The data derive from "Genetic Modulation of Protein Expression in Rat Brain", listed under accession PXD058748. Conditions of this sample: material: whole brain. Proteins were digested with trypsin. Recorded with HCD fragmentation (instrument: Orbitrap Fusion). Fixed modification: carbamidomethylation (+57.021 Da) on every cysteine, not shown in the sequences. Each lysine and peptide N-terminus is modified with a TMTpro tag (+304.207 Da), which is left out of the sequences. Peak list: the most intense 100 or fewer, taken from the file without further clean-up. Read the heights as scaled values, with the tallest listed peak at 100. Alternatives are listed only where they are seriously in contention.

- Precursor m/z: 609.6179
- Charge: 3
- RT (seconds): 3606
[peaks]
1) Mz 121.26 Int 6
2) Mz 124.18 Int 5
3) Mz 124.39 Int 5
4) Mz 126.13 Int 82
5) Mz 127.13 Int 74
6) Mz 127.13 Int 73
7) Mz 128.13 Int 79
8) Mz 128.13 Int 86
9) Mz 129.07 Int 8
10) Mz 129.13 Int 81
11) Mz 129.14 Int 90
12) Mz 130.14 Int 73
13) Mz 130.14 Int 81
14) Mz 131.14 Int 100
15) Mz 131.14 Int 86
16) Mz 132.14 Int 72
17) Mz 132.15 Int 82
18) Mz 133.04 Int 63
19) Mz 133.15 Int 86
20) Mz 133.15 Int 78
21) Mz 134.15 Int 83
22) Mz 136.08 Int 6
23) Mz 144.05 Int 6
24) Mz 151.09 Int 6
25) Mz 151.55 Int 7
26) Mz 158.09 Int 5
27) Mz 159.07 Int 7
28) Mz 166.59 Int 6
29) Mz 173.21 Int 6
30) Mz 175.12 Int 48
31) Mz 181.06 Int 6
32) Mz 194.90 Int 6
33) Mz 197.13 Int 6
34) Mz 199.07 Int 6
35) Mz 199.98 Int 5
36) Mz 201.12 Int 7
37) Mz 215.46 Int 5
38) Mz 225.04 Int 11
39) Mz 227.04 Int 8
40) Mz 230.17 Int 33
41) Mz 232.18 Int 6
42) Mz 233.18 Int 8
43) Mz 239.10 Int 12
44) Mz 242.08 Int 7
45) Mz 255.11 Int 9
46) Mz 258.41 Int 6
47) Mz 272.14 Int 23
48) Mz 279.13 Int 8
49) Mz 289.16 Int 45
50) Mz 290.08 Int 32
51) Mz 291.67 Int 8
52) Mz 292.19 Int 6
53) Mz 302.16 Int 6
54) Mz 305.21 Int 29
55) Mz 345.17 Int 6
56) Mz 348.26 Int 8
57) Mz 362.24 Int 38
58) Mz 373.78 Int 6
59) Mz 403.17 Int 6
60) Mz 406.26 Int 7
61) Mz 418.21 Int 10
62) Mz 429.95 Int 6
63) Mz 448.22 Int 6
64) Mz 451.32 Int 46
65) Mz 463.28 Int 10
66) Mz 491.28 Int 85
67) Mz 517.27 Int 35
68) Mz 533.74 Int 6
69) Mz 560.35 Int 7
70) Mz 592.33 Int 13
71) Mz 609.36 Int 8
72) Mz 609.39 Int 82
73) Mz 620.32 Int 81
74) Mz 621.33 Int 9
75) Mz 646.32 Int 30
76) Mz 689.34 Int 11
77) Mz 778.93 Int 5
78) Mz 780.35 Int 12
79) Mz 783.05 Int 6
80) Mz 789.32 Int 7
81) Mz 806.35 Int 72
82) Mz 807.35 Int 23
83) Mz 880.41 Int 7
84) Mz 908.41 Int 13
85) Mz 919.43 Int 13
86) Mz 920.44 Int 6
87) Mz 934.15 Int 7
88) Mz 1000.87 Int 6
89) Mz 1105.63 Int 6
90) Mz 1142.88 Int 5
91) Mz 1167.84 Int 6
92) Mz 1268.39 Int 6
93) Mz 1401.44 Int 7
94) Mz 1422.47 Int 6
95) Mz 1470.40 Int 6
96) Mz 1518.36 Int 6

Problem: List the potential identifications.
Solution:
* GEECQLCEVENR (99%)

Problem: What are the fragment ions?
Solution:
* 175.12 = y(1)
* 289.16 = y(2)
* 418.21 = y(3)
* 517.27 = y(4)
* 646.32 = y(5)
* 806.35 = y(6)
* 919.43 = y(7)
* 362.24 = b(1)
* 491.28 = b(2)
* 620.32 = b(3)
* 780.35 = b(4)
* 908.41 = b(5)
* 158.09 = y(1)-NH3
* 272.14 = y(2)-NH3
* 789.32 = y(6)-NH3
* 463.28 = a(2)
* 592.33 = a(3)
* 880.41 = a(5)
* 290.08 = internal EC
* 403.17 = internal LCE
* 133.04 = C(cam) immonium
* 305.21 = tag ion
* 126.13 = reporter ion
* 127.13 = reporter ion
* 127.13 = reporter ion
* 128.13 = reporter ion
* 128.13 = reporter ion
* 129.13 = reporter ion
* 129.14 = reporter ion
* 130.14 = reporter ion
* 130.14 = reporter ion
* 131.14 = reporter ion
* 131.14 = reporter ion
* 132.14 = reporter ion
* 132.15 = reporter ion
* 133.15 = reporter ion
* 133.15 = reporter ion
* 134.15 = reporter ion
* 621.33 = b(3) isotope
* 807.35 = y(6) isotope
* 920.44 = y(7) isotope

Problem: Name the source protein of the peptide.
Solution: Attractin (Atrn, Q99J86), residues 1137 to 1148.

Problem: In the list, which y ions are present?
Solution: y1, y2, y3, y4, y5, y6 and y7.

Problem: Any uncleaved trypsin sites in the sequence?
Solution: No site was missed.